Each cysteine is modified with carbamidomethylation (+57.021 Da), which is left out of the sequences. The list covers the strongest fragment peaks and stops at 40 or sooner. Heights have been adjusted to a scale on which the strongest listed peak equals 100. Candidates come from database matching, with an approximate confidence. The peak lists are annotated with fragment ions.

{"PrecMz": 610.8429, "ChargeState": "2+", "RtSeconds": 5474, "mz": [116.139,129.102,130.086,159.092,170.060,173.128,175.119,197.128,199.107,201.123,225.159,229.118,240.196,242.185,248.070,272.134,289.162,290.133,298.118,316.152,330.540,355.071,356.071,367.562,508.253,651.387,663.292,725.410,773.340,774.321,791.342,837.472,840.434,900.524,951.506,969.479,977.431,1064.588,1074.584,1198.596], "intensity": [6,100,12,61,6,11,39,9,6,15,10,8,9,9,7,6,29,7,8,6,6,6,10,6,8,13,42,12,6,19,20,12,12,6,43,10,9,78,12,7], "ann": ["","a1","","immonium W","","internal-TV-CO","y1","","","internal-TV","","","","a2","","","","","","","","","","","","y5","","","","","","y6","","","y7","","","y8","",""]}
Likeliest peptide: (me2)-QINWTVLYR, 0.90
Modified residues: dimethylation on the N-terminus
Formula: C58H89N15O14
Theoretical neutral mass: 1219.6713 Da
Species: Mus musculus
Neutral mass: 1219.671 Da
Stretches of unproven order: T5-Y8

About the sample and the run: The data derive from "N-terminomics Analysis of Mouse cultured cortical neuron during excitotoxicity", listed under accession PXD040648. Sample origin: Mus musculus. The sample: strain: C57BL/6; material: primary cortical neurons (embryonic, 7 days in vitro); medium: neurobasal medium with B27; extract: N-terminal peptide enrichment (TAILS); fraction: fraction 1. Digestion protease: trypsin. How were the spectra acquired? On LTQ Orbitrap, using HCD.